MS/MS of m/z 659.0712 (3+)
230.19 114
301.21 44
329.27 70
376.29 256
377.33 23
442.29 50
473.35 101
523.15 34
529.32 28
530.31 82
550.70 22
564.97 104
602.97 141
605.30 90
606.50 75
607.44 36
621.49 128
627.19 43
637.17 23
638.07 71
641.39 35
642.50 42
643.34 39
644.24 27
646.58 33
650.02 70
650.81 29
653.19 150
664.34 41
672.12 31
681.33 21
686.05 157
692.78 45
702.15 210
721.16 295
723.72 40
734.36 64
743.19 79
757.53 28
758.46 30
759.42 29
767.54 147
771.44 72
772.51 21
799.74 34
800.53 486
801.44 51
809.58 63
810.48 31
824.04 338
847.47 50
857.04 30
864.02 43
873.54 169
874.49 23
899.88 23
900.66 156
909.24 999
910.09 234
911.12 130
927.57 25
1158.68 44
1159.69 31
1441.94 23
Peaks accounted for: a1 = 301.21 | b1 = 329.27 | y1 = 376.29 | b2 = 442.29 | y2-H2O = 473.35 | b3 = 529.32 | b6^2 = 564.97 | y6^2 = 602.97 | y3 = 605.30 | b7^2 = 621.49 | b4 = 642.50 | prec-H2O^3 = 653.19 | b8^2 = 686.05 | y4 = 734.36 | b9^2 = 743.19 | y9^2 = 767.54 | b5 = 771.44 | b5 iso1 = 772.51 | b10^2 = 800.53 | y10^2 = 824.04 | y5 = 847.47
Peptide call: [+229.1629]-VISLEK[+229.1629]LENDK[+229.1629]
Match probability: 0.99
Next best: none
Elemental formula: C80[13C]12H158N17[15N]3O26
Calculated monoisotopic mass: 1974.1970 Da
Precursor mass error: -2.6 ppm
Share of listed intensity explained: 42%
Cleavages seen: 10 of 10
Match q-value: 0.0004
From protein: Enoyl-CoA delta isomerase 1, mitochondrial (Eci1, P23965)
Protein positions: 66-76
Taxon: Rattus norvegicus
Neutral mass: 1974.192 Da
Cleavage: one end was not made by the enzyme

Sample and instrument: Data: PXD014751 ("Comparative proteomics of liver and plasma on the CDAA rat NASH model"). The material is from Rattus norvegicus. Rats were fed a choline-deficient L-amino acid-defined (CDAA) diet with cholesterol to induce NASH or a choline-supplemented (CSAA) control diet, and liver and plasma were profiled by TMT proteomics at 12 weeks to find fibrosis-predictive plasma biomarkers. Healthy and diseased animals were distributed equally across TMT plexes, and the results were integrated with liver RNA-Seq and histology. Recorded for this sample: strain: Han Wistar (RjHan:WI); time: 12 weeks on diet; diet: CDAA and CSAA animals mixed in one TMT plex. Proteins were proteolysed with trypsin. Peptides were fragmented with CID and the spectra were recorded on Orbitrap Fusion Lumos. Expect fragment mass errors of up to 0.5 m/z.